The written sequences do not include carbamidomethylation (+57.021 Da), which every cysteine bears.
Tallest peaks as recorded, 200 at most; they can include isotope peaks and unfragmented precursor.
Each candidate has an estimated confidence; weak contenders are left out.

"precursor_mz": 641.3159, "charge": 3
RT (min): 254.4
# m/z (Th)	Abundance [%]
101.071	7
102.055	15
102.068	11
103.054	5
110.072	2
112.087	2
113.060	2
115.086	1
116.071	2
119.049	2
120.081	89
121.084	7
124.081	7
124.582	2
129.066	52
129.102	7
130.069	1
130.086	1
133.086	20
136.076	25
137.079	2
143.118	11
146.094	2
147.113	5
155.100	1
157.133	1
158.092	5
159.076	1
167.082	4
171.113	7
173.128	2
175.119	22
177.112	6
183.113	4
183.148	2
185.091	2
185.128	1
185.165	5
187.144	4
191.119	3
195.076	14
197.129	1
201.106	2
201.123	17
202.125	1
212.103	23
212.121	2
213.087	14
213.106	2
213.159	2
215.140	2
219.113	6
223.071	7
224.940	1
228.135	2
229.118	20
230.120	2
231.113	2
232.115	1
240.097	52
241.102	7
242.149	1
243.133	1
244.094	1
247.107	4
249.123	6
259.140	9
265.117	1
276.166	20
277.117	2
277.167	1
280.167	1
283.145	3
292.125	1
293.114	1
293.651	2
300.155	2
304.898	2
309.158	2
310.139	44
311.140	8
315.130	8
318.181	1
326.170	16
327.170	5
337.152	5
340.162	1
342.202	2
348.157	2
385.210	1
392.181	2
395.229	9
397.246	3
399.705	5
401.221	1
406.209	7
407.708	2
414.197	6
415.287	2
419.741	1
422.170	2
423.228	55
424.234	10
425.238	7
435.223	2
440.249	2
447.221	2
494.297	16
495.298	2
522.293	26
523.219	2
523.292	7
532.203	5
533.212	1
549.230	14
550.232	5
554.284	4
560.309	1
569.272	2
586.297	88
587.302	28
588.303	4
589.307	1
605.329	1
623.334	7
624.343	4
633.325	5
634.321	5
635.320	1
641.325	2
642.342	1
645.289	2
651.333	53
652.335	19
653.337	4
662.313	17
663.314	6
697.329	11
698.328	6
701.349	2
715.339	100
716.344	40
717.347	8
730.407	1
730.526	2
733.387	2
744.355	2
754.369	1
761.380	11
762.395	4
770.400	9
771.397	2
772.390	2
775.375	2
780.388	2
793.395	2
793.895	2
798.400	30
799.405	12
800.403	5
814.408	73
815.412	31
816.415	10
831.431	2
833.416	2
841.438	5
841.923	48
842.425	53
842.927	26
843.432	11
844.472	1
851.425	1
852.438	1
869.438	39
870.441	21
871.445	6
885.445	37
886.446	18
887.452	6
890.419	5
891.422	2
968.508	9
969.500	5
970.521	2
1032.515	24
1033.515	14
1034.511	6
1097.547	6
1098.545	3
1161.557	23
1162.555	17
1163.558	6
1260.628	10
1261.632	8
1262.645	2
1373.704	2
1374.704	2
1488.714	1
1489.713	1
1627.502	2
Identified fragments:
immonium Q: 101.071
immonium E: 102.055
immonium R-NH3: 112.087
immonium F: 120.081
immonium F 13C: 121.084
immonium Y: 136.076
immonium Y 13C: 137.079
internal-AV-CO: 143.118
y1-NH3: 158.092
internal-AV: 171.113
y1: 175.119
internal-PD-CO: 185.091
internal-LV-CO: 185.165
internal-FA-CO: 191.119
internal-DL-CO: 201.123
internal-DL-CO 13C: 202.125
a2: 212.103
y3++: 212.121
internal-PD: 213.087
a2 13C: 213.106
internal-LV: 213.159
internal-FA: 219.113
b2-NH3: 223.071
internal-DL: 229.118
internal-DL 13C: 230.120
internal-FT-H2O: 231.113
b2: 240.097
b2 13C: 241.102
internal-FT: 249.123
y2-NH3: 259.140
internal-EY-CO: 265.117
y2: 276.166
internal-EF: 277.117
y2 13C: 277.167
internal-YF-CO: 283.145
internal-EY: 293.114
y4++: 293.651
internal-AVE: 300.155
a3: 309.158
internal-PPD: 310.139
internal-YF: 311.140
internal-FAV: 318.181
internal-PDL: 326.170
internal-PDL 13C: 327.170
b3: 337.152
internal-LVE: 342.202
internal-EFA: 348.157
internal-VEY: 392.181
y3-NH3: 406.209
y6++: 407.708
internal-PDLV: 425.238
internal-VEFA: 447.221
internal-PPDLV: 522.293
internal-PPDLV 13C: 523.292
b5-NH3: 532.203
b5: 549.230
b5 13C: 550.232
internal-PDLVE: 554.284
y4-NH3: 569.272
y4: 586.297
y4 13C: 587.302
y4 13C2: 588.303
y4 13C3: 589.307
a6: 634.321
a6 13C: 635.320
b6-NH3: 645.289
internal-PPDLVE: 651.333
internal-PPDLVE 13C: 652.335
internal-PPDLVE 13C2: 653.337
b6: 662.313
b6 13C: 663.314
y5-H2O: 697.329
y5-H2O 13C: 698.328
internal-PDLVEF: 701.349
y5: 715.339
y5 13C: 716.344
y5 13C2: 717.347
a7: 733.387
b7-NH3: 744.355
b7: 761.380
y13++: 793.395
y13++ 13C: 793.895
y6: 814.408
y6 13C: 815.412
y6 13C2: 816.415
y14-NH3++: 833.416
y14++: 841.923
y14++ 13C: 842.425
y14++ 13C2: 842.927
y14++ 13C3: 843.432
y7: 885.445
y7 13C: 886.446
y7 13C2: 887.452
b8: 890.419
b8 13C: 891.422
y8: 1032.515
y8 13C: 1033.515
y8 13C2: 1034.511
y9: 1161.557
y9 13C: 1162.555
y9 13C2: 1163.558
y10: 1260.628
y10 13C: 1261.632
y10 13C2: 1262.645
y11: 1373.704
y11 13C: 1374.704
Leading candidate: [-17.0265]-QQPPDLVEFAVEYFTR (confident)
PTMs: cyclisation to pyroglutamate on the N-terminus
Chemical formula: C90H128N20O27
Monoisotopic mass: 1920.9258 Da
Precursor mass error: +0.0 ppm
Matched intensity: 73%
Cleavages seen: 13 of 15
Protein: cAMP-dependent protein kinase type II-alpha regulatory subunit (PRKAR2A, P13861)
Location: 24-39
Precursor neutral mass: 1920.926 Da
Residues the ladder does not order: Q1-Q2, P4-D5

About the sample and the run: The sample was prepared from Homo sapiens. Sample details: material: cell line; strain: OVCA433. Protease used: trypsin. Precursor fragmentation: HCD.